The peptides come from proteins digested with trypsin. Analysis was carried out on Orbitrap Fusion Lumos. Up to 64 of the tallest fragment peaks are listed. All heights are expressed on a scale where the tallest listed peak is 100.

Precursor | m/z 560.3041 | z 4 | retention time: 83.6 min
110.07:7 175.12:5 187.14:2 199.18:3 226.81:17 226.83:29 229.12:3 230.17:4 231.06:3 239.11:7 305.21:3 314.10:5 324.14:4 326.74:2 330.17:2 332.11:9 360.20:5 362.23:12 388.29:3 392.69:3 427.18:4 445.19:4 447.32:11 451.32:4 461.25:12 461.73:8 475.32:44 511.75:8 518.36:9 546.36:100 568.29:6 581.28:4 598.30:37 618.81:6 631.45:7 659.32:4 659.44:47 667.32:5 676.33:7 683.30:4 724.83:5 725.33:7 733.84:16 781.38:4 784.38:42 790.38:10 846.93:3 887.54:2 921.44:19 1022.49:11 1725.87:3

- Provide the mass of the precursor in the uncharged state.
  2237.187 Da, which is the difference m/z − 1.00728 multiplied by 4.

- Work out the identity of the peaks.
  175.12 = y1 +R, 360.20 = y3 +NA, 598.30 = y5 +HT, 784.38 = y6 +W, 392.69 = y6++, 921.44 = y7 +H, 1022.49 = y8 +T, 511.75 = y8++, 568.29 = y9++ +L, 618.81 = y10++ +T, 676.33 = y11++ +D, 733.84 = y12++ +D, 790.38 = y13++ +L, 846.93 = y14++ +L, 362.23 = b1 +[TMTpro]-G, 475.32 = b2 +L, 546.36 = b3 +A, 659.44 = b4 +L, 887.54 = b6 +LD, 581.28 = y5-NH3, 667.32 = y11-H2O++, 724.83 = y12-H2O++, 725.33 = y12-NH3++, 781.38 = y13-H2O++, 447.32 = a2, 518.36 = a3, 631.45 = a4, 229.12 = int. LD, 231.06 = int. DD, 239.11 = int. TH, 314.10 = int. DDT-H2O, 324.14 = int. HW, 330.17 = int. DTL, 332.11 = int. DDT, 445.19 = int. LDDT, 110.07 = imm. H, 305.21 = whole tag

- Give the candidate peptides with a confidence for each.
  1. [TMTpro]-GLALLDDTLTHWHTNAR, 99%

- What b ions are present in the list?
  b1, b2, b3, b4 and b6.

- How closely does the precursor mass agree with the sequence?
  m/z (calc) = 560.3042; error = -0.2 ppm.

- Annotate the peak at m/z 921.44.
  m/z 921.44 is labelled y7, which refers to the last 7 residues (HWHTNAR), charge 1+.

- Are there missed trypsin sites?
  Missed cleavages: none.